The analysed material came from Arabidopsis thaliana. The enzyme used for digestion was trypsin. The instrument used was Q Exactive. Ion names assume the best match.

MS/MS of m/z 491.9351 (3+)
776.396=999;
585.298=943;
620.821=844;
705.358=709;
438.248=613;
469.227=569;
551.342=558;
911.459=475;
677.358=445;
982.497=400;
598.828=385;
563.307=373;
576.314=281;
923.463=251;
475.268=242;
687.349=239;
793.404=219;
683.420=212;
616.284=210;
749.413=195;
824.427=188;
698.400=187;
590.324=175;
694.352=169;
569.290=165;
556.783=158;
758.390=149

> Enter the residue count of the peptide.
Residue count: 13.

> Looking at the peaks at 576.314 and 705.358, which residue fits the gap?
The match is glutamate (E): gap 129.044, residue mass 129.043.

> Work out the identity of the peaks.
  438.248 y4
  698.400 y6 +FI
  475.268 b4
  576.314 b5 +T
  705.358 b6 +E
  776.396 b7 +A
  923.463 b8 +F
  982.497 y9-NH3
  687.349 b6-H2O
  758.390 b7-H2O
  677.358 a6

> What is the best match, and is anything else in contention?
(-17.03)-QIIHTEAFIGHPK
Confidence: almost certain

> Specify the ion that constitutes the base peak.
The signal at m/z 776.396 corresponds to b7, namely the first 7 residues (QIIHTEA), charge 1+.

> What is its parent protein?
Adenylyltransferase and sulfurtransferase MOCS3 (MOCS3, Q9ZNW0), residues 134 to 146 (other genes whose proteins hold it: 1).

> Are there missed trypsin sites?
No, none.

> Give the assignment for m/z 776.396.
m/z 776.396 is assigned as b7, that is, the first 7 residues (QIIHTEA), charge 1+.